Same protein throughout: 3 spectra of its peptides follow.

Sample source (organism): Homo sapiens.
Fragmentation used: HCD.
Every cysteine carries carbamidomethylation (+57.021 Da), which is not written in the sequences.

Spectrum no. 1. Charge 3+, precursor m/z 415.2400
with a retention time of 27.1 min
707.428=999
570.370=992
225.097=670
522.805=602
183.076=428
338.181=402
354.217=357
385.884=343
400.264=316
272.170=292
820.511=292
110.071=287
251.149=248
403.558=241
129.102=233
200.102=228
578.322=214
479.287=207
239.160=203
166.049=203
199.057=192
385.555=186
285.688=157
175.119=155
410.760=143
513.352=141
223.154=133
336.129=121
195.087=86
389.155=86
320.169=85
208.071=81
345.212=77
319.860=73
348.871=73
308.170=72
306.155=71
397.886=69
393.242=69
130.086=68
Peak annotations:
- y1, 175.119
- y2, 272.170
- y3, 400.264
- y4, 513.352
- y5, 570.370
- y5^2, 285.688
- y6, 707.428
- y6^2, 354.217
- y7, 820.511
- y7^2, 410.760
- y8^2, 479.287
- y8^3, 319.860
- y9^2, 522.805
- y9^3, 348.871
- b2, 200.102
- y10-NH3^2, 578.322
- b2-NH3, 183.076
- internal HG, 195.087
- internal HL-CO, 223.154
- internal SH, 225.097
- internal HL, 251.149
- internal LHG, 308.170
- internal SHL-H2O, 320.169
- internal SHL, 338.181
- H immonium, 110.071
Best match: AQSHLHGIKPR - 90%

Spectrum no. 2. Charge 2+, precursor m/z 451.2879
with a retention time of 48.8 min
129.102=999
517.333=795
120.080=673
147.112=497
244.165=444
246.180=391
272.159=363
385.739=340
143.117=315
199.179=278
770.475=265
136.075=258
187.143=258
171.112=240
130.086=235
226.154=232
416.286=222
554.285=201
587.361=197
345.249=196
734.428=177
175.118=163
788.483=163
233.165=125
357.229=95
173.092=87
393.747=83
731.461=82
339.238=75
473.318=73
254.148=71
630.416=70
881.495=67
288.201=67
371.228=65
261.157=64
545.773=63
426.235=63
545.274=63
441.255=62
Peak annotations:
- y1, 147.112
- y2, 246.180
- y3, 345.249
- y4, 416.286
- y5, 517.333
- y6, 630.416
- y7, 731.461
- y8, 788.483
- b2, 171.112
- b3, 272.159
- y1-H2O, 129.102
- y1-NH3, 130.086
- y7-H2O^2, 357.229
- y8-H2O, 770.475
- y8-H2O^2, 385.739
- b3-H2O, 254.148
- a2, 143.117
- a3, 244.165
- internal TA, 173.092
- internal TAVV, 371.228
Best match: LGTITAVVK - 99%

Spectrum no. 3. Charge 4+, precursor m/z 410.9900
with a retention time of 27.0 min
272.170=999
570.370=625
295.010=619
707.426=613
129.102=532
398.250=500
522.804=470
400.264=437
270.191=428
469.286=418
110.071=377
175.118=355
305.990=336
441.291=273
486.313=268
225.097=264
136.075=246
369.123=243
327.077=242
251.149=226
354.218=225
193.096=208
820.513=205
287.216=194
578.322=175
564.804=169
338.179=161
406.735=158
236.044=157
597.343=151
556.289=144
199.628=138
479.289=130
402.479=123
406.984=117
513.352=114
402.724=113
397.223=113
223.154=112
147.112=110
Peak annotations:
- y1, 175.118
- y2, 272.170
- y3, 400.264
- y4, 513.352
- y5, 570.370
- y6, 707.426
- y6^2, 354.218
- y7, 820.513
- y8^2, 479.289
- y9^2, 522.804
- b2, 270.191
- b3, 398.250
- b3^2, 199.628
- b4, 469.286
- b5, 597.343
- b10^2, 564.804
- y10-NH3^2, 578.322
- b10-NH3^2, 556.289
- a4, 441.291
- precursor-NH3^4, 406.735
- internal HL-CO, 223.154
- internal SH, 225.097
- internal HL, 251.149
- internal SHL, 338.179
- H immonium, 110.071
- precursor-NH3^4 M+1, 406.984
Best match: RLQAQSHLHGIKPR - 99%

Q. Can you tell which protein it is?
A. Mitochondrial brown fat uncoupling protein 1 (UCP1, P25874).

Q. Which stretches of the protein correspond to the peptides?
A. LGTITAVVK (59-67), RLQAQSHLHGIKPR (140-153), AQSHLHGIKPR (143-153).

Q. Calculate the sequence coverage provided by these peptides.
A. 7% of the sequence (23 out of 307 residues).